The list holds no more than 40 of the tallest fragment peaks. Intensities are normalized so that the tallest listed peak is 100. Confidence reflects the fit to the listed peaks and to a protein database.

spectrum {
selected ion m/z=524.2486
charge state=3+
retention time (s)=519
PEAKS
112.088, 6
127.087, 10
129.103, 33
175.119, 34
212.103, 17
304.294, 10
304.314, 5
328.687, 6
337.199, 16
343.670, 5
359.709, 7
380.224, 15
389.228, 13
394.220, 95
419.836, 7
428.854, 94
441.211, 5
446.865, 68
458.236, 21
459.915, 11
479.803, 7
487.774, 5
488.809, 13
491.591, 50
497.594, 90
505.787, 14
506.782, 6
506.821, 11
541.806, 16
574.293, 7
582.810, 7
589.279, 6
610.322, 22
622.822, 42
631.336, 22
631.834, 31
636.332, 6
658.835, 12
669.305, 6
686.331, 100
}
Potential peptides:
- GGPPPRRS[Phospho]PMGPER [confident, 99%]
Molecular formula: C62H104N23O21PS
Monoisotopic mass: 1569.7235 Da
Explained intensity: 43%
Neutral mass: 1569.724 Da
Order not fixed by the main ion series: G1-P3, P4-R7, G11-E13
Identified fragments: 112.088 R-NH3 immonium, 175.119 y1, 212.103 b3, 343.670 y6++, 359.709 b7++, 394.220 b8-H3PO4++, 441.211 y4-NH3, 458.236 y4, 491.591 precursor-H3PO4+++, 582.810 y10-H3PO4++, 589.279 y5, 631.336 y11-H3PO4++, 631.834 y11-H3PO4++ isotope, 669.305 y6-NH3, 686.331 y6

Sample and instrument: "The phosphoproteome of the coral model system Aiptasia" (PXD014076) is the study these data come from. This one is from Exaiptasia diaphana. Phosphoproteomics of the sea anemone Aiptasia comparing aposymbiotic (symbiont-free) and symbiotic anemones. Urea lysis, FASP trypsin/Lys-C digestion, high pH reversed-phase fractionation, TiO2 phosphopeptide enrichment, nanoLC on C18 with Q Exactive HF (DDA) or Orbitrap Fusion Lumos (DIA). Experimental condition: material: whole anemones; extract: TiO2 phosphopeptide enrichment after high pH fractionation. Digest: trypsin. Fragmentation type: HCD.